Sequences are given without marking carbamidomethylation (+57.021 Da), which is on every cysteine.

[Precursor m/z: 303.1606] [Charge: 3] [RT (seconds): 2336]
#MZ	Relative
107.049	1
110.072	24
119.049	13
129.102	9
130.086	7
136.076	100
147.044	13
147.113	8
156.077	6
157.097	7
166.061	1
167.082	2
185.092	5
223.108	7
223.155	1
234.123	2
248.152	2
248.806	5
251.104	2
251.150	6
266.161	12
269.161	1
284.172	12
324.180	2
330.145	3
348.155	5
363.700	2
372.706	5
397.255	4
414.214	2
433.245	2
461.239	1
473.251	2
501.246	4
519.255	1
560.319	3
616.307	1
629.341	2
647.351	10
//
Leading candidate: YPSYIHK (confidence 0.99)
Formula: C44H62N10O11
Theoretical neutral mass: 906.4600 Da
Mass error: +0.0 ppm
Protein's organism: Homo sapiens
Order taken from the database: none
Fragment matches:
- 110.07: imm(H)
- 129.10: y1-H2O
- 130.09: y1-NH3
- 136.08: imm(Y)
- 147.11: y1
- 157.10: internal PS-CO
- 167.08: internal PS-H2O
- 185.09: internal PS
- 223.11: internal SY-CO
- 223.16: internal IH-CO
- 248.81: y6+++
- 251.10: internal SY
- 251.15: internal IH
- 266.16: y2-H2O
- 284.17: y2
- 324.18: y5++
- 330.15: b3-H2O
- 348.16: b3
- 363.70: y6-H2O++
- 372.71: y6++
- 397.26: y3
- 414.21: internal YIH
- 461.24: internal PSYI
- 501.25: internal SYIH
- 560.32: y4
- 629.34: y5-H2O
- 647.35: y5

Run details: Sample from Homo sapiens. The sample: method: Q Exactive, LC-MS/MS. Digestion enzyme: trypsin. Peptides were fragmented with HCD.